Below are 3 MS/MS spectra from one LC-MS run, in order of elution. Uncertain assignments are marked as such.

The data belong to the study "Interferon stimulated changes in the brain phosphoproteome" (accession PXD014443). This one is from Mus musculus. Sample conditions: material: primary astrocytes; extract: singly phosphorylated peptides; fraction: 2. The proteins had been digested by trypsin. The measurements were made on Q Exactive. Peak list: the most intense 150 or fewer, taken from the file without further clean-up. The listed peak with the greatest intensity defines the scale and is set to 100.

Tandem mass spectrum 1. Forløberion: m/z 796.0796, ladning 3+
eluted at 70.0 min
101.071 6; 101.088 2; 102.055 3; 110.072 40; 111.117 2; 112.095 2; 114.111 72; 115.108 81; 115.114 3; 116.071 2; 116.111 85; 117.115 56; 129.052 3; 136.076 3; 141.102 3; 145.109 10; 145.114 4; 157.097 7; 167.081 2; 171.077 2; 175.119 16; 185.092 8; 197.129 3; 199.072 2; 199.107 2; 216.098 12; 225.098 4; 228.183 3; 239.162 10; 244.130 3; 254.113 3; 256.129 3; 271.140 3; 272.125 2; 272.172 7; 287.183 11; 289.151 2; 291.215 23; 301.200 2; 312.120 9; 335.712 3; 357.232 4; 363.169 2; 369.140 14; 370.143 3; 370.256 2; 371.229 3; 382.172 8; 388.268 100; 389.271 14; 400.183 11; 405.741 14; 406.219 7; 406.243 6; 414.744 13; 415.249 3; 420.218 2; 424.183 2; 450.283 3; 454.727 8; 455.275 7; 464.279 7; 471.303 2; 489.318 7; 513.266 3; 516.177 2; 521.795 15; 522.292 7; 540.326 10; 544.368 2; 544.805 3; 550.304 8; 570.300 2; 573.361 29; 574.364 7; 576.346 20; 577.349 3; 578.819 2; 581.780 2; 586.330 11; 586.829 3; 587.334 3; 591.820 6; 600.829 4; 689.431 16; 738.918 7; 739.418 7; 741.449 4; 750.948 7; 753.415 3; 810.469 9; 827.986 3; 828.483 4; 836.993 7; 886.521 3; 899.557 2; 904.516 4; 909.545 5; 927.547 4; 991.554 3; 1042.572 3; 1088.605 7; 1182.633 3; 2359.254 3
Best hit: [iTRAQ4plex]-S[Phospho]K[iTRAQ4plex]SPASVN[Deamidated]GTPSSQLSTPK[iTRAQ4plex], good
Formula: C90[13C]9H169N25[15N]3O37P
Calculated mass: 2385.2154 Da
Backbone bonds with an ion: 10 of 18
Fragment annotation: 101.071 is Imm-Q | 114.111 is tag reporter | 115.108 is tag reporter | 115.114 is tag reporter | 116.111 is tag reporter | 117.115 is tag reporter | 145.109 is whole tag | 157.097 is int. SP-CO | 167.081 is int. SP-H2O | 185.092 is int. SP | 199.107 is int. TP | 216.098 is int. SQ | 256.129 is int. SPA | 272.125 is int. VN[Deamidated]G | 287.183 is b3-H3PO4++ | 291.215 is y1 | 335.712 is b4-H3PO4++ | 370.256 is y2-H2O | 371.229 is b5-H3PO4++ | 388.268 is y2 | 389.271 is y2 isotope | 400.183 is int. PSSQ | 414.744 is b6-H3PO4++ | 415.249 is b6-H3PO4++ isotope | 420.218 is b5++ | 454.727 is b6-H2O++ | 464.279 is b7-H3PO4++ | 471.303 is y3-H2O | 489.318 is y3 | 513.266 is b7++ | 521.795 is b8-H3PO4++ | 522.292 is b8-H3PO4++ isotope | 544.805 is y9++ | 550.304 is b9-H3PO4++ | 573.361 is b3-H3PO4 | 574.364 is b3-H3PO4 isotope | 576.346 is y4 | 577.349 is y4 isotope | 586.330 is y10-H2O++ | 586.829 is y10-H2O++ isotope | 587.334 is y10-H2O++ 2nd isotope | 600.829 is b10-H3PO4++ | 689.431 is y5 | 741.449 is b5-H3PO4 | 828.483 is b6-H3PO4 | 886.521 is y7-H2O | 904.516 is y7 | 927.547 is b7-H3PO4 | 991.554 is y8 | 1042.572 is b8-H3PO4 | 1088.605 is y9

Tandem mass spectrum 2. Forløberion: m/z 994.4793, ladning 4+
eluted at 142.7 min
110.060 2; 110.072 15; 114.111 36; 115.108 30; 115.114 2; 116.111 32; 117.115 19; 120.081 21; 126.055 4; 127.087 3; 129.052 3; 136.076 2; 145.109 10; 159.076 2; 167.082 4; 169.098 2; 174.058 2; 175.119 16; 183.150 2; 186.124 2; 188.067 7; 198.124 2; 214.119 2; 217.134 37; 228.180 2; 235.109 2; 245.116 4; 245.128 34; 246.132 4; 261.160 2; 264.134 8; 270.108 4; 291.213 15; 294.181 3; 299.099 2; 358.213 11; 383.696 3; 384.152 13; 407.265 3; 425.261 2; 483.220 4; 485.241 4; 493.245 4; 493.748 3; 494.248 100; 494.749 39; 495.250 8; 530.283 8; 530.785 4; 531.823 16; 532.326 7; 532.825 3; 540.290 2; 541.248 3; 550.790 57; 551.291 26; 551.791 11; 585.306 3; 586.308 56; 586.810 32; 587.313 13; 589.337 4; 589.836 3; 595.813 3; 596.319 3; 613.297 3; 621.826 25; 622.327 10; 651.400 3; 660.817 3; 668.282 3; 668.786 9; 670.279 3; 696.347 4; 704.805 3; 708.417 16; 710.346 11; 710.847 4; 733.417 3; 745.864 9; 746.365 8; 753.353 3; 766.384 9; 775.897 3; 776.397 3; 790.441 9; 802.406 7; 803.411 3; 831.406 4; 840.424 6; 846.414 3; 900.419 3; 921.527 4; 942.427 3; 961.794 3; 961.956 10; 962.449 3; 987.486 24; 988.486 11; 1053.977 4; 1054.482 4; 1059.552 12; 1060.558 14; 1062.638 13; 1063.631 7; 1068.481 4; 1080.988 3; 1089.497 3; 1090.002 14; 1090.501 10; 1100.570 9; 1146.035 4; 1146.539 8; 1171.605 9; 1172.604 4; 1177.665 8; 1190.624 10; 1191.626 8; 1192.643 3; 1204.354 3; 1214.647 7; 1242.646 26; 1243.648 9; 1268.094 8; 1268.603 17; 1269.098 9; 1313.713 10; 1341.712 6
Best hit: [iTRAQ4plex]-IRAEEEDLAAVPFLAS[Phospho]DNEEEEDDK[iTRAQ4plex]GSTGSLIR selected as M+1, firm
Formula: C159[13C]6H266N43[15N]2O66P
Calculated mass: 3972.8721 Da
Backbone bonds with an ion: 12 of 32
Fragment annotation: 114.111 is tag reporter | 115.108 is tag reporter | 115.114 is tag reporter | 116.111 is tag reporter | 117.115 is tag reporter | 120.081 is Imm-F | 145.109 is whole tag | 159.076 is int. TG | 175.119 is y1 | 217.134 is int. PF-CO | 245.128 is int. PF | 246.132 is int. PF isotope | 261.160 is int. FL | 358.213 is y7-H2O++ | 485.241 is b7-H2O++ | 494.248 is b7++ | 494.749 is b7++ isotope | 495.250 is b7++ 2nd isotope | 531.823 is y9++ | 532.326 is y9++ isotope | 532.825 is y9++ 2nd isotope | 550.790 is b8++ | 551.291 is b8++ isotope | 551.791 is b8++ 2nd isotope | 586.308 is b9++ | 586.810 is b9++ isotope | 587.313 is b9++ 2nd isotope | 589.337 is y10++ | 589.836 is y10++ isotope | 621.826 is b10++ | 622.327 is b10++ isotope | 733.417 is y7 | 775.897 is y13++ | 776.397 is y13++ isotope | 790.441 is y8 | 831.406 is y14-H2O++ | 961.956 is y16++ | 962.449 is y16++ isotope | 987.486 is b7 | 988.486 is b7 isotope | 1053.977 is y18-H3PO4++ | 1054.482 is y18-H3PO4++ isotope | 1062.638 is y9 | 1089.497 is y19-H3PO4++ | 1090.002 is y19-H3PO4++ isotope | 1090.501 is y19-H3PO4++ 2nd isotope | 1100.570 is b8 | 1146.035 is y20-H3PO4++ | 1146.539 is y20-H3PO4++ isotope | 1171.605 is b9 | 1172.604 is b9 isotope | 1177.665 is y10 | 1214.647 is a10 | 1242.646 is b10 | 1243.648 is b10 isotope | 1313.713 is a11 | 1341.712 is b11

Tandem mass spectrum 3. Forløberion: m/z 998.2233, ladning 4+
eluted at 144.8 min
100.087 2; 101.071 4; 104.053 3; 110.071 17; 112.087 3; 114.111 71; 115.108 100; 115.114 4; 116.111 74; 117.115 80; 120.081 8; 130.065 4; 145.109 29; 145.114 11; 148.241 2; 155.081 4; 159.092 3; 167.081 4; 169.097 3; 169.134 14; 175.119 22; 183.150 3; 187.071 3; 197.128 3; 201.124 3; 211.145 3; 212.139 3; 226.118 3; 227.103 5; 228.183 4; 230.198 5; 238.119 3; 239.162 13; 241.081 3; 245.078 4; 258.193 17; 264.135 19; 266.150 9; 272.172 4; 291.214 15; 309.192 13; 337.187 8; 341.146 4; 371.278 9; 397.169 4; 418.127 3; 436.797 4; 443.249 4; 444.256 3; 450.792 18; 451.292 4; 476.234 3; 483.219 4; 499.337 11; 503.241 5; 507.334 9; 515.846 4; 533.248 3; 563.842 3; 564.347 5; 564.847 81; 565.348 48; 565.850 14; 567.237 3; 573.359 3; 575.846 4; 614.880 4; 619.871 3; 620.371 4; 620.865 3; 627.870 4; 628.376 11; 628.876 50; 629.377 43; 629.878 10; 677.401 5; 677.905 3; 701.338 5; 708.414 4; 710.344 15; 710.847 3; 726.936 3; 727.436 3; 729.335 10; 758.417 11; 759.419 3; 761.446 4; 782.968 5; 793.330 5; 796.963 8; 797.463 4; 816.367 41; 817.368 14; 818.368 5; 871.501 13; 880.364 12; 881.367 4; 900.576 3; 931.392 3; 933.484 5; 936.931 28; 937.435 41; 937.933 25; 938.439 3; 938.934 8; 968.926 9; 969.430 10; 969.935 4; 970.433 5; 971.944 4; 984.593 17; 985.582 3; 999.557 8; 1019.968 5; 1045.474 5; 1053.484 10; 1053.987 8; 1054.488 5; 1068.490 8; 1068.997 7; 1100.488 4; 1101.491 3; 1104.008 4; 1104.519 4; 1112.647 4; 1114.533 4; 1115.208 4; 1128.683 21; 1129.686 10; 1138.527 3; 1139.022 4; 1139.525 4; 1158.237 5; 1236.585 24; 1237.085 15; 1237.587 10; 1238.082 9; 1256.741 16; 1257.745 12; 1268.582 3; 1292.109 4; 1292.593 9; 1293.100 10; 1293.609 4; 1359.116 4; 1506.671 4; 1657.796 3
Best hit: [iTRAQ4plex]-ILQEK[iTRAQ4plex]LDQPVS[Phospho]APPS[Phospho]PRDISMEIDSPENM[Oxidation]MR selected as M+2, tentative; alternatively [iTRAQ4plex]-ILQEK[iTRAQ4plex]LDQPVS[Phospho]APPS[Phospho]PRDISMEIDSPENMM[Oxidation]R selected as M+2, tentative
Localization is not certain.
Fragment annotation (first sequence): 101.071 is Imm-Q | 104.053 is Imm-M | 112.087 is Imm-R-NH3 | 114.111 is tag reporter | 115.108 is tag reporter | 115.114 is tag reporter | 116.111 is tag reporter | 117.115 is tag reporter | 145.109 is whole tag | 175.119 is y1 | 227.103 is y3++ | 230.198 is a1 | 258.193 is b1 | 266.150 is int. APP | 341.146 is int. DQP | 371.278 is b2 | 397.169 is y6++ | 450.792 is b5++ | 451.292 is b5++ isotope | 499.337 is b3 | 503.241 is y4-CH4SO | 507.334 is b6++ | 564.847 is b7++ | 565.348 is b7++ isotope | 565.850 is b7++ 2nd isotope | 567.237 is y4 | 619.871 is b8-H2O++ | 620.371 is b8-H2O++ isotope | 628.376 is b4 | 628.876 is b8++ | 629.377 is int. K[iTRAQ4plex]LDQ | 677.401 is b9++ | 677.905 is b9++ isotope | 726.936 is b10++ | 727.436 is b10++ isotope | 729.335 is y6-CH4SO | 761.446 is b11-H3PO4++ | 793.330 is y6 | 796.963 is b12-H3PO4++ | 797.463 is b12-H3PO4++ isotope | 816.367 is y7-CH4SO | 817.368 is y7-CH4SO isotope | 818.368 is y7-CH4SO 2nd isotope | 880.364 is y7 | 881.367 is y7 isotope | 900.576 is b5 | 931.392 is y8-CH4SO | 936.931 is y16-CH4SO++ | 937.435 is y16-CH4SO++ isotope | 937.933 is y16-CH4SO++ 2nd isotope | 938.439 is y16-CH4SO++ 3rd isotope | 968.926 is y16++ | 969.430 is y16++ isotope | 969.935 is y16++ 2nd isotope | 970.433 is y16++ 3rd isotope | 1100.488 is y19-H3PO4++ | 1128.683 is b7 | 1129.686 is b7 isotope | 1256.741 is b8 | 1257.745 is b8 isotope